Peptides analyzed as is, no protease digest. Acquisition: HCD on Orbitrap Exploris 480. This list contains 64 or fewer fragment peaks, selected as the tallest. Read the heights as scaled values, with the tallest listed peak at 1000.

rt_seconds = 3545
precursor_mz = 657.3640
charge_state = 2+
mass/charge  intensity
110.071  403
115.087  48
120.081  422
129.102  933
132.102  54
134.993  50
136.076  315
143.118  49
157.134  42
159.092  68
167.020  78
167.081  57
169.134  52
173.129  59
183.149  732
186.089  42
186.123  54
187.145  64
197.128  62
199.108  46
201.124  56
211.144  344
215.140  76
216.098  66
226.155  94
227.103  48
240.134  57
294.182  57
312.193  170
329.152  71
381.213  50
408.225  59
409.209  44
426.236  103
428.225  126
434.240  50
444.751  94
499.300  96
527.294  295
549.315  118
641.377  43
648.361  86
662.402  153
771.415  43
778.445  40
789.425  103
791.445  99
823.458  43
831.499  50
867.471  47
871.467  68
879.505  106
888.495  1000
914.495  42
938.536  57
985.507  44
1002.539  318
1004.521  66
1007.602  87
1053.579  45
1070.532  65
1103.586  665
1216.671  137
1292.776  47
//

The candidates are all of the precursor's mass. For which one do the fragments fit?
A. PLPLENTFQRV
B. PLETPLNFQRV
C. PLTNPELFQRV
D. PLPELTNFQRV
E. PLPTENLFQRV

PLTNPELFQRV (C). The b and y ion matches total 4 for A, 4 for B, 11 for C, 4 for D and 5 for E.

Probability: 0.99
Assignments: y(4) = 549.32; y(5) = 662.40; y(6) = 791.45; y(7) = 888.50; y(7)^2 = 444.75; y(8) = 1002.54; y(9) = 1103.59; y(10) = 1216.67; b(2) = 211.14; b(3) = 312.19; b(4) = 426.24; y(7)-NH3 = 871.47; y(8)-NH3 = 985.51; b(3)-H2O = 294.18; b(4)-H2O = 408.23; b(4)-NH3 = 409.21; a(2) = 183.15; prec-H2O^2 = 648.36; int. LT-CO = 187.15; int. LT-H2O = 197.13; int. PE-CO = 199.11; int. LT = 215.14; int. TN = 216.10; int. PE = 227.10; int. PELFQR = 771.42; Imm-F = 120.08